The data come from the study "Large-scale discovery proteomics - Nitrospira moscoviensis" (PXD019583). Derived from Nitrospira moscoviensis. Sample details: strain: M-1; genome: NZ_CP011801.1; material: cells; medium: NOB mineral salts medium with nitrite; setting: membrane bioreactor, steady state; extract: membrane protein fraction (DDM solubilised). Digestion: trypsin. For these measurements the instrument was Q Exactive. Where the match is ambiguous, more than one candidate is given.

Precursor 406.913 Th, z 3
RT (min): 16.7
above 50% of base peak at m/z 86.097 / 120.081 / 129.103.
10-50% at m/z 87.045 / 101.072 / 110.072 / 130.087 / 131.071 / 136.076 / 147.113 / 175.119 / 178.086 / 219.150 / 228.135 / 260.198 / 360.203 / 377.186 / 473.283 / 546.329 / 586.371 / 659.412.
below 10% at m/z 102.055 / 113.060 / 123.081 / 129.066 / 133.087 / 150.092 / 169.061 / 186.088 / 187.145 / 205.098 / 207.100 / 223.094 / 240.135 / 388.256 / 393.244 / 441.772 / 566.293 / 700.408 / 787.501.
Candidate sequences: {"VFGQKLSAGALK": 0.99}
Modified residues: none
Monoisotopic mass: 1217.7132 Da
Share of listed intensity explained: 57%
Cleavages seen: 6 of 11
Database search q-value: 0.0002
Protein's organism: Nitrospira moscoviensis
Measured neutral mass: 1217.717 Da
Order taken from the database: V1-Q4, S7-A8, G9-A10
Matched peaks: 86.10 [Imm-L/I] | 101.07 [Imm-Q] | 120.08 [Imm-F] | 129.07 [internal-AG] | 129.10 [y(1)-H2O] | 130.09 [y(1)-NH3] | 147.11 [y(1)] | 186.09 [internal-GQ] | 205.10 [internal-FG] | 219.15 [a(2)] | 260.20 [y(2)] | 388.26 [y(4)] | 546.33 [y(6)] | 659.41 [y(7)] | 787.50 [y(8)]